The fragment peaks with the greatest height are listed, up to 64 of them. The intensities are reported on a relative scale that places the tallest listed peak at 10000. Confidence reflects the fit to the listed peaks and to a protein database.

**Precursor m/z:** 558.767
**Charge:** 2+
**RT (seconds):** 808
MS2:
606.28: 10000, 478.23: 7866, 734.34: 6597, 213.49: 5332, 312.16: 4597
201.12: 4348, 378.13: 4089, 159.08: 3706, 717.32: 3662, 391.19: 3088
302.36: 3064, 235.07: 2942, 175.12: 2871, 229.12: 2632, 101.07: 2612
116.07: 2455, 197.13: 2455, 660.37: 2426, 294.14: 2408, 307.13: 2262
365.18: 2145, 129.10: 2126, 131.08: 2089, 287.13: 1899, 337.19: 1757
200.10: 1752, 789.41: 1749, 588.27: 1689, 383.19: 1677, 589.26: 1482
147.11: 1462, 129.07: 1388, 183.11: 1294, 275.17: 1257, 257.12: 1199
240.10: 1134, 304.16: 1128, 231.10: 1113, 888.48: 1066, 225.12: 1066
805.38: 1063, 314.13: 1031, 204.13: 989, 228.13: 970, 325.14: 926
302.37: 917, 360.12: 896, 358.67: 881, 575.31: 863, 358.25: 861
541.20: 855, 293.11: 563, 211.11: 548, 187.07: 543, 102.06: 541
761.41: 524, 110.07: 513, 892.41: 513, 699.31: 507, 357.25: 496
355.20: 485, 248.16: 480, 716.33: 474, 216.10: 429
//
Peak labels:
y1 +R: 175.12
y2 +E: 304.16
y3 +S: 391.19
y4 +S: 478.23
y5 +Q: 606.28
y6 +Q: 734.34
y7 +A: 805.38
y8 +S: 892.41
b2 +[Gln->pyro-Glu]-QI: 225.12
b3 +S: 312.16
b4 +A: 383.19
y2-NH3: 287.13
y5-H2O: 588.27
y5-NH3: 589.26
y6-H2O: 716.33
y6-NH3: 717.32
y6-H2O^2: 358.67
b3-H2O: 294.14
b4-H2O: 365.18
a2: 197.13
a4: 355.20
internal SA-CO: 131.08
internal SA: 159.08
internal IS-H2O: 183.11
internal AQ: 200.10
internal IS: 201.12
internal QS: 216.10
internal QQ: 257.12
Q immonium: 101.07
E immonium: 102.06
Likeliest peptide: [Gln->pyro-Glu]-QISAQQSSER
Confidence: very strong, 99%
Could also be: none
Modifications: cyclisation to pyroglutamate on the N-terminus
Elemental formula: C44H73N15O19
Theoretical neutral mass: 1115.5207 Da
Bonds covered: 8 of 9
Neutral mass: 1115.519 Da
Another precursor seems to contribute: EVVESQGIAGK (2+, m/z 558.80): y1 147.11, y2 204.13, b2 229.12, y3 275.17, y7 660.37, y8 789.41, y9 888.48

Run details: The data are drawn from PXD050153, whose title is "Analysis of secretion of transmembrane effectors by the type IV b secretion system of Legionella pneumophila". The origin of the sample is Legionella pneumophila. Digestion protease: trypsin. Fragment spectra were generated by HCD and measured on Q Exactive.